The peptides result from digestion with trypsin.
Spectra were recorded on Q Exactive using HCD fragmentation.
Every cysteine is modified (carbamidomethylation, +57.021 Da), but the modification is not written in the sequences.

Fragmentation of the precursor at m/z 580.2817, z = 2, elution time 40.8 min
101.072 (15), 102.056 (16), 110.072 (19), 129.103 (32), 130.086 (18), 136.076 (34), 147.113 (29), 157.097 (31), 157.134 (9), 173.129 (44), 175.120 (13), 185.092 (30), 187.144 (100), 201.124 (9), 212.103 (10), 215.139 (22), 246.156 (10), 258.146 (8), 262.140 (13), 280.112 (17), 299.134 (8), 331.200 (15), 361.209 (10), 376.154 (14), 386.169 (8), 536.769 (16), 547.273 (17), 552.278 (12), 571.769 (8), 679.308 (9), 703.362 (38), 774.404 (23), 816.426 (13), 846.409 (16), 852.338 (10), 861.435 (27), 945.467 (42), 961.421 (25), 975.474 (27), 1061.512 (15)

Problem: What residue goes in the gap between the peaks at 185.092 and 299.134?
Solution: Here the gap is 114.042, a match for asparagine (N) with its residue mass of 114.043.

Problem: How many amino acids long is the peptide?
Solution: The peptide has 12 residues.

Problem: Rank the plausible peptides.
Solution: SPNSAGVADVDK (prob. 99%)

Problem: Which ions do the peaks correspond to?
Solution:
703.362 → y7
129.103 → y1-H2O
157.097 → a2
185.092 → b2
147.113 → y1
975.474 → y10
861.435 → y9
774.404 → y8
130.086 → y1-NH3
547.273 → y5
536.769 → y11 2+
262.140 → y2
361.209 → y3
386.169 → b4
571.769 → prec-NH3 2+
299.134 → b3

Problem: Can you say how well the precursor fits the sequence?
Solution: The calculated m/z equals 580.2831; accordingly, the error equals -2.4 ppm.